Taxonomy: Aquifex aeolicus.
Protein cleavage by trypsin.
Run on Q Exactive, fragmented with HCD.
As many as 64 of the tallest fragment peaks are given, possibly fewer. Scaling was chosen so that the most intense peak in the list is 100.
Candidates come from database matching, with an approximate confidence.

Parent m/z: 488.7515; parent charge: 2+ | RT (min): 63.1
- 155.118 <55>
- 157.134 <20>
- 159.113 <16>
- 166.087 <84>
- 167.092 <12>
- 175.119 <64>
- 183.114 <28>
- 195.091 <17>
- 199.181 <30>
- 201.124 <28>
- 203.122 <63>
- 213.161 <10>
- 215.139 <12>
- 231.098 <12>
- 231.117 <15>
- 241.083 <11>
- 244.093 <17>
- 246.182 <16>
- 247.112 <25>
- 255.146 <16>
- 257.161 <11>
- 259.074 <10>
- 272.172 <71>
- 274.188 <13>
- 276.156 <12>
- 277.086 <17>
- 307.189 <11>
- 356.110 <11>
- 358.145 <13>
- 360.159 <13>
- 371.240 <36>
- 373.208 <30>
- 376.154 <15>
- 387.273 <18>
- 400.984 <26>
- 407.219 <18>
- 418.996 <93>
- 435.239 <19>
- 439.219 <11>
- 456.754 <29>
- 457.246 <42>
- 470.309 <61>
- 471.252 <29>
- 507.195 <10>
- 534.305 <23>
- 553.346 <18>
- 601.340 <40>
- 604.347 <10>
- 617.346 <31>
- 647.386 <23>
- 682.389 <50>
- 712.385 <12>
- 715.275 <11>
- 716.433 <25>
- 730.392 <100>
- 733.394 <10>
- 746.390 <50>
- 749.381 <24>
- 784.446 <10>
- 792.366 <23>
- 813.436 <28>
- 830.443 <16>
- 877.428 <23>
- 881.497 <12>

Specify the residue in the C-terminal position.
Arginine, R.

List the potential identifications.
VM[Oxidation]EMVVPR
Match confidence: good, 95%

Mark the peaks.
m/z 730.39: y_6
m/z 272.17: y_2
m/z 175.12: y_1
m/z 470.31: y_4
m/z 371.24: y_3
m/z 456.75: p-CH4SO++
m/z 183.11: b_2-CH4SO
m/z 813.44: y_7-CH4SO
m/z 247.11: b_2
m/z 877.43: y_7
m/z 407.22: y_7-CH4SO++
m/z 255.15: y_2-NH3
m/z 376.15: b_3
m/z 358.15: b_3-H2O
m/z 360.16: internal EMV
m/z 712.39: y_6-H2O
m/z 439.22: y_7++
m/z 507.20: b_4

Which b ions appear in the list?
b2, b3 and b4.

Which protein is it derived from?
Bacteriocin (aq_1760, O67639), residues 262 to 269.

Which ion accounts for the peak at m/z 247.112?
The ion observed at m/z 247.112 is b_2. It represents the first 2 residues (VM), charge 1+.

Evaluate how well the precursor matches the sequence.
Calculation gives m/z 488.7514, hence an error of +0.3 ppm.